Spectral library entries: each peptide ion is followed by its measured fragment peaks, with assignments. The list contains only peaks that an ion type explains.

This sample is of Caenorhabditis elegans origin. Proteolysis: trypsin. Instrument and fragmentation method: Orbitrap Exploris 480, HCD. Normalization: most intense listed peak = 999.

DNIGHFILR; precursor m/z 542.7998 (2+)
(120.08, 699) = immonium F / (175.12, 376) = y1 / (202.08, 148) = a2
(213.05, 93) = b2-NH3 / (230.08, 718) = b2 / (288.20, 126) = y2
(343.21, 304) = y5²⁺ / (371.72, 327) = y6²⁺ / (401.29, 138) = y3
(428.27, 162) = y7²⁺ / (485.29, 144) = y8²⁺ / (548.35, 422) = y4
(685.41, 348) = y5 / (742.43, 999) = y6 / (855.51, 301) = y7
Estimated confidence: 99%

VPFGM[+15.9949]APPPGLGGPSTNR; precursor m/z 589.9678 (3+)
(120.08, 226) = immonium F / (171.11, 150) = internal GL / (175.12, 382) = y1
(287.65, 405) = y5²⁺ / (477.24, 192) = y4 / (526.78, 191) = y11²⁺
(574.29, 270) = y5 / (619.29, 884) = b6 / (631.31, 308) = y6
(688.34, 999) = y7 / (801.43, 132) = y8 / (858.44, 193) = y9
(955.49, 357) = y10 / (967.47, 519) = b10
Estimated confidence: 99%

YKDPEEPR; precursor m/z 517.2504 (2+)
(136.08, 261) = immonium Y / (175.12, 162) = y1 / (272.17, 208) = y2
(275.14, 86) = b2-NH3 / (292.17, 114) = b2 / (401.21, 76) = y3
(407.19, 183) = b3 / (435.72, 125) = y7²⁺ / (508.73, 93) = precursor-NH3²⁺
(627.31, 999) = y5 / (742.33, 385) = y6
Estimated confidence: 99%

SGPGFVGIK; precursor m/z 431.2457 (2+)
(120.08, 186) = immonium F / (127.09, 132) = internal GP-CO / (129.10, 193) = y1-H2O
(130.09, 95) = y1-NH3 / (145.06, 135) = b2 / (147.11, 192) = y1
(155.08, 124) = internal GP / (157.10, 53) = internal VG / (212.10, 26) = internal GPG
(260.19, 25) = y2 / (302.15, 53) = internal PGF / (317.22, 80) = y3
(359.22, 999) = y7²⁺ / (361.18, 33) = internal GFVG / (387.73, 83) = y8²⁺
(416.29, 89) = y4 / (458.24, 105) = internal PGFVG / (563.35, 87) = y5
(571.32, 41) = internal PGFVGI / (620.37, 496) = y6 / (717.43, 219) = y7
(774.45, 24) = y8
Estimated confidence: 99%

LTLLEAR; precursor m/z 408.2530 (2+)
(129.11, 20) = immonium R / (158.09, 29) = y1-NH3 / (175.12, 172) = y1
(187.14, 558) = a2 / (197.13, 163) = b2-H2O / (199.18, 62) = internal LL-CO
(215.14, 309) = b2 / (227.17, 44) = internal LL / (229.13, 35) = y2-NH3
(246.15, 270) = y2 / (301.19, 37) = y5²⁺ / (310.21, 105) = b3-H2O
(358.17, 21) = y3-NH3 / (375.20, 229) = y3 / (488.28, 565) = y4
(584.34, 36) = y5-NH3 / (601.36, 999) = y5 / (684.40, 47) = y6-H2O
(702.41, 533) = y6
Estimated confidence: 98%